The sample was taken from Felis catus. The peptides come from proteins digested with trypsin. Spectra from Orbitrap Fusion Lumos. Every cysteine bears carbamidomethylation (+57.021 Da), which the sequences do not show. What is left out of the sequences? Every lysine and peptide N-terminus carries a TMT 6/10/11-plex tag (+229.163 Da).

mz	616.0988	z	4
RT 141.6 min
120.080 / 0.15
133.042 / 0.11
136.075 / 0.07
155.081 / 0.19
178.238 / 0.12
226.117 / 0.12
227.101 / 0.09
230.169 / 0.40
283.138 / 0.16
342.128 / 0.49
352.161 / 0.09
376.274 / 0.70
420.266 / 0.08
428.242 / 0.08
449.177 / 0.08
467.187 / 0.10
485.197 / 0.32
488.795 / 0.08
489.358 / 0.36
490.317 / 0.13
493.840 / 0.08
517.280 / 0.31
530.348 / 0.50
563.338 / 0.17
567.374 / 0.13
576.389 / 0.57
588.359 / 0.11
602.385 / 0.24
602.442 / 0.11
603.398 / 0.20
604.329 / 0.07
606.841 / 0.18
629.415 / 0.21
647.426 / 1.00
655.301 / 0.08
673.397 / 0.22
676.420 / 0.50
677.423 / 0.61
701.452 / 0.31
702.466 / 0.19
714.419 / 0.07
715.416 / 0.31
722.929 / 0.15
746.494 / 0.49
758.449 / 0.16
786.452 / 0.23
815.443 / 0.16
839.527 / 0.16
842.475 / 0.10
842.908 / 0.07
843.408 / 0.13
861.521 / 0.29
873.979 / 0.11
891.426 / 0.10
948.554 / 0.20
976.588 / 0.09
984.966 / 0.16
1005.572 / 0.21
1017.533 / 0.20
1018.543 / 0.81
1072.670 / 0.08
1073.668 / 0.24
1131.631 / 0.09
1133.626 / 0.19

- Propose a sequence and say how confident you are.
  GTEVVACAVNALAHHVLNK (0.99)

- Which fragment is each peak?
  133.04 (imm C(cam)), 230.17 (cleaved tag), 376.27 (y1), 420.27 (y5++), 488.80 (y6++), 490.32 (y2), 517.28 (b3), 603.40 (y3), 673.40 (y10++), 702.47 (y4), 714.42 (y11-NH3++), 715.42 (b5), 722.93 (y11++), 758.45 (y12++), 786.45 (b6), 839.53 (y5), 873.98 (y14++), 976.59 (y6)

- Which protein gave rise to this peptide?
  L-fuconate dehydratase (ENOSF1, A0ABI7WES6), residues 61 to 79.